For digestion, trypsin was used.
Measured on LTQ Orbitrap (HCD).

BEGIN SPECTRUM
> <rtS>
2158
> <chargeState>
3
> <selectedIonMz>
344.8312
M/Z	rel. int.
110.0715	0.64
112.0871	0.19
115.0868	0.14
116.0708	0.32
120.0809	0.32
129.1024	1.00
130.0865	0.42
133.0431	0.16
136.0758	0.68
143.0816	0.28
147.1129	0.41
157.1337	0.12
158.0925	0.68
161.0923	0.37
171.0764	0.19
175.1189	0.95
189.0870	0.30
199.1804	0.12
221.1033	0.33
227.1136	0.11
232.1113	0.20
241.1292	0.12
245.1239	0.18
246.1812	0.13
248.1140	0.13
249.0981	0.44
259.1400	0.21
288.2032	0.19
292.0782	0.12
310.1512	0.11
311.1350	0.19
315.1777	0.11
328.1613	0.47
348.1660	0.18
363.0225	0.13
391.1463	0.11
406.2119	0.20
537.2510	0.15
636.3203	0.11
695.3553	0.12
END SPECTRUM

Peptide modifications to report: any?
Yes, it bears carbamidomethylation on C6.

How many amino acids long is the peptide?
Residues: 8.

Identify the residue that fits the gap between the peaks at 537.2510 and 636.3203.
It works out to 99.0693, which fits valine (V) (residue mass 99.0684).

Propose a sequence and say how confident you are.
MQHVMC[Carbamidomethyl]VK
Posterior probability: 0.99

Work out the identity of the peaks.
110.0715 is imm H; 129.1024 is y1-H2O; 130.0865 is y1-NH3; 133.0431 is imm C(cam); 147.1129 is y1; 232.1113 is a2; 246.1812 is y2; 310.1512 is y5-NH3++; 391.1463 is VMC[Carbamidomethyl] internal; 406.2119 is y3; 537.2510 is y4; 636.3203 is y5

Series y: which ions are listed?
y1, y2, y3, y4 and y5.

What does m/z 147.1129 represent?
The ion y1 accounts for m/z 147.1129: the last residue (K), charge 1+.

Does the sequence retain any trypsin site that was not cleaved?
No missed sites.